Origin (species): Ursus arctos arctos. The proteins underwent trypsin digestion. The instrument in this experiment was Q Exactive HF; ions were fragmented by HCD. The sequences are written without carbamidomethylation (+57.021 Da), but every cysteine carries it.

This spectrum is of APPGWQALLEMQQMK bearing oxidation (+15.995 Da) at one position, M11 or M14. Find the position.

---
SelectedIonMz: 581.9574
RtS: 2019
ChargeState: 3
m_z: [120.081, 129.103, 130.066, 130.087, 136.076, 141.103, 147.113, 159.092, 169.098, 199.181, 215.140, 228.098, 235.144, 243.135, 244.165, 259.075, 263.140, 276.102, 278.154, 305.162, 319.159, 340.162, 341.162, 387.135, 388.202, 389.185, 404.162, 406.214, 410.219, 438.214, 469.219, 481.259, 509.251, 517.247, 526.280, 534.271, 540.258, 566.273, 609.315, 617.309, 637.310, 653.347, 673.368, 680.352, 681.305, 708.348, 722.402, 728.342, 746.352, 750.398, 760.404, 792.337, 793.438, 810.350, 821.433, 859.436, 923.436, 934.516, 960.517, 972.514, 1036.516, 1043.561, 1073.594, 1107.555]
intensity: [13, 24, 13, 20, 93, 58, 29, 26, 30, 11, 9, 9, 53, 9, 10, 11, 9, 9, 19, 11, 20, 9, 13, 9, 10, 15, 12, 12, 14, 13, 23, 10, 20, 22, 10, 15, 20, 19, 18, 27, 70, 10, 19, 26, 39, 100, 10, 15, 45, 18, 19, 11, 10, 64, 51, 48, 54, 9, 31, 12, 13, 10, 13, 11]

There is a fit between y2+ at 278.154, y3+ at 406.214 and y4+ at 534.271 and M11, and none between y2+ at 278.154, y3+ at 406.214 and y4+ at 534.271 and M14. The modification resides on M11; written in full, APPGWQALLEM[Oxidation]QQMK.

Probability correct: 99%
Peak labels:
mz,ion
129.103,y1-H2O+
130.087,y1-NH3+
141.103,a2+
147.113,y1+
159.092,imm W
169.098,b2+
215.140,int LE-CO
243.135,int LE
276.102,int M[Oxidation]Q
278.154,y2+
305.162,b4-H2O+
341.162,int PGW
388.202,y3-H2O+
389.185,y3-NH3+
404.162,int M[Oxidation]QQ
406.214,y3+
438.214,int PPGW
469.219,int PGWQ
481.259,a5+
509.251,b5+
517.247,y4-NH3+
534.271,y4+
540.258,int PGWQA
566.273,int PPGWQ
609.315,a6+
617.309,y5-CH4SO+
637.310,b6+
680.352,a7+
681.305,y5+
708.348,b7+
746.352,y6-CH4SO+
792.337,y6-H2O+
793.438,a8+
810.350,y6+
821.433,b8+
859.436,y7-CH4SO+
923.436,y7+
934.516,b9+
972.514,y8-CH4SO+
1036.516,y8+
1043.561,y9-CH4SO+
1107.555,y9+